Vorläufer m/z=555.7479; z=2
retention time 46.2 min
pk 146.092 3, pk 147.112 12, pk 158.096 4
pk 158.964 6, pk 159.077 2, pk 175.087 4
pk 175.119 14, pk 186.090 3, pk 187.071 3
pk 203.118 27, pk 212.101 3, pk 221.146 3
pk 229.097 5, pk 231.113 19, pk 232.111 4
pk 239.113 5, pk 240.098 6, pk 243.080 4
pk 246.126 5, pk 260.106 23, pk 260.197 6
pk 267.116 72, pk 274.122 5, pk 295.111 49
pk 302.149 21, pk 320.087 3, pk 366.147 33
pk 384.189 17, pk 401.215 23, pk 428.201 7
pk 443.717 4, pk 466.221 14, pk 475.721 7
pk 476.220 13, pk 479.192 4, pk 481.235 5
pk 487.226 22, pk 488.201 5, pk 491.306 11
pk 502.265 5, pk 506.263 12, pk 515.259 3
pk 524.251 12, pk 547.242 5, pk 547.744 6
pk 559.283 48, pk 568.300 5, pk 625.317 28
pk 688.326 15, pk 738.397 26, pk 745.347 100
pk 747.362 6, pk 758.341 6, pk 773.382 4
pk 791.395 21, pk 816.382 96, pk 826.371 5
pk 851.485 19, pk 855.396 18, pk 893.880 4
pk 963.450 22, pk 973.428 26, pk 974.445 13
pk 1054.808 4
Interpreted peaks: 175.119 is y_1 +R, 401.215 is y_3 +PE, 502.265 is y_4 +T, 559.283 is y_5 +G, 688.326 is y_6 +E, 745.347 is y_7 +G, 816.382 is y_8 +A, 963.450 is y_9 +F, 295.111 is b_2 +M(+15.99)F, 366.147 is b_3 +A, 384.189 is y_3-NH3, 231.113 is b_2-CH4SO, 302.149 is b_3-CH4SO, 267.116 is a_2, 159.077 is internal GT, 187.071 is internal GE
Putative peptide: M(+15.99)FAGEGTPER
Estimated confidence: confident, 99%
Modifications: oxidation on M1
Calculated mass: 1109.4812 Da
Bonds covered: 8 of 9
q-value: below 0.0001
Protein's organism: Bdellovibrio bacteriovorus

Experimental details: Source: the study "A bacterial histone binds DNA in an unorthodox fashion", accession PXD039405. The digestion used trypsin. Which fragmentation method? HCD.